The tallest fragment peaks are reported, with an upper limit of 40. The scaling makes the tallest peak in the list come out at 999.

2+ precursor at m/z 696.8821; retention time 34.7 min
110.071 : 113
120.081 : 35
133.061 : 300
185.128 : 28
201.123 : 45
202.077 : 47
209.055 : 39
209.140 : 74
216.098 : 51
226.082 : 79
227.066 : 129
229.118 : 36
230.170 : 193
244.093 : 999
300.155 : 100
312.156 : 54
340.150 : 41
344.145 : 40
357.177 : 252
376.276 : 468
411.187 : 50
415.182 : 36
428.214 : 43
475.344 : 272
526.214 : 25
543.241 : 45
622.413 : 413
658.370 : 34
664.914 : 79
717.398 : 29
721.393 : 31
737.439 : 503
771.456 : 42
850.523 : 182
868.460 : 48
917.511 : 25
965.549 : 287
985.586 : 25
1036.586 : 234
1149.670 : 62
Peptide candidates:
1) DQLADIDFVK[+229.1629] 99%
Elemental formula: C60[13C]4H102N13[15N]O20 | Calculated mass: 1391.7499 Da | Error: -0.2 ppm | Intensity explained: 83% | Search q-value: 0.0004 | Observed mass: 1391.750 Da | Order not shown by the fragments: D1-Q2
Annotation:
376.276: y_1
475.344: y_2
622.413: y_3
737.439: y_4
850.523: y_5
965.549: y_6
1036.586: y_7
1149.670: y_8
244.093: b_2
357.177: b_3
428.214: b_4
543.241: b_5
226.082: b_2-H2O
227.066: b_2-NH3
340.150: b_3-NH3
411.187: b_4-NH3
526.214: b_5-NH3
216.098: a_2
185.128: int. LA
201.123: int. DI-CO
229.118: int. DI
300.155: int. LAD
344.145: int. DID
415.182: int. ADID
120.081: imm. F
230.170: intact tag

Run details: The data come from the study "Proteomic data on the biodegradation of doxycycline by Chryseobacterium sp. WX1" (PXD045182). The sample is from Chryseobacterium sp. P567. Sample conditions: strain: WX1; material: cells; time: 24 h; medium: doxycycline degradation medium. Proteins were subjected to digestion with trypsin. The measurements used Orbitrap Exploris 480 as the mass spectrometer and HCD for fragmentation.